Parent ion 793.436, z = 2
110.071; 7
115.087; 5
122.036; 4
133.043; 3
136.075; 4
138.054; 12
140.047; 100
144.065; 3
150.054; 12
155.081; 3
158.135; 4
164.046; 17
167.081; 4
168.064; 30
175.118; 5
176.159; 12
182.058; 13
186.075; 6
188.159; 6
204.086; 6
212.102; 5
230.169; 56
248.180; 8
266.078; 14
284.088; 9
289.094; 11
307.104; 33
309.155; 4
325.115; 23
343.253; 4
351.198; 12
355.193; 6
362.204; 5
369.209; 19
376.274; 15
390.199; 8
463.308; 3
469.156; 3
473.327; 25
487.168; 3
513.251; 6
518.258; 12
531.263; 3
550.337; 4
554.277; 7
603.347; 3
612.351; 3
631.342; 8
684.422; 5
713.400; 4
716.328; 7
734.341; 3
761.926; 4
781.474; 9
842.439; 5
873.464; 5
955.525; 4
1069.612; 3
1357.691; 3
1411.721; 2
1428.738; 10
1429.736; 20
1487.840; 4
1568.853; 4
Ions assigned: y1 (376.274), y2 (463.308), y3 (550.337), y4 (713.400), y5 (842.439), y6 (955.525), b1 (390.199), b2 (518.258), b3 (631.342), b5 (873.464), a1 (362.204), a3 (603.347), Imm-C(cam) (133.043), Imm-Y (136.075), intact tag (230.169)
Putative IDs:
1. (+229.16)-C(+57.02)QIIEYSSK(+229.16): 90%
Modified residues: a TMT 6/10/11-plex tag on the N-terminus, carbamidomethylation on C1 and a TMT 6/10/11-plex tag on K9
Cleavages seen: 8 of 8
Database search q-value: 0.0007
Residues the ladder does not order: none

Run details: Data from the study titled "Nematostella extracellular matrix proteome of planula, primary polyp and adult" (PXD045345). This one is from Nematostella vectensis. Proteins were digested with trypsin. The instrument used was Q Exactive.